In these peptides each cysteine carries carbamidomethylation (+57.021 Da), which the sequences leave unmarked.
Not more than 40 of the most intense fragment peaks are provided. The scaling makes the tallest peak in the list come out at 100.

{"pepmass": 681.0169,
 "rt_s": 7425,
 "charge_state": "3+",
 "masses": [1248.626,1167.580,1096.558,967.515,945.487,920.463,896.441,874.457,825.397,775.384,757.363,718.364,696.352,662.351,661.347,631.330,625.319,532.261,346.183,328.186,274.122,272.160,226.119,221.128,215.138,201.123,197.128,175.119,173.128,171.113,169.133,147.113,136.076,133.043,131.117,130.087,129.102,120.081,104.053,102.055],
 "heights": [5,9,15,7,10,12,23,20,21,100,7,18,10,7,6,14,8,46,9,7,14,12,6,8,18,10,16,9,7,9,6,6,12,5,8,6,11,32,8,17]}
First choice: TGIPVIEDAAEAVGSVWNGR
Match probability: 98%
Close rivals: none close
Mods: none
Precursor mass error: +0.6 ppm
Matched intensity: 58%
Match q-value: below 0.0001
Precursor neutral mass: 2040.029 Da
Residues whose order the peaks leave open: T1-I3, P4-A10, N18-G19
Assigned peaks: y1 +R at 175.119, y3 +NG at 346.183, y4 +W at 532.261, y5 +V at 631.330, y6 +S at 718.364, y7 +G at 775.384, y8 +V at 874.457, y9 +A at 945.487, b3 +TGI at 272.160, b10 at 967.515, b11 +E at 1096.558, b12 +A at 1167.580, y7-H2O at 757.363, int PV-CO at 169.133, int GI at 171.113, int PV at 197.128, int PVIEDA at 625.319, immonium E at 102.055

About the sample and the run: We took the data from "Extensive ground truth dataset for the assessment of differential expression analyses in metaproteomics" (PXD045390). Peptides were generated by digestion with trypsin. Tandem mass spectra were obtained on Orbitrap Exploris 480 by means of HCD fragmentation.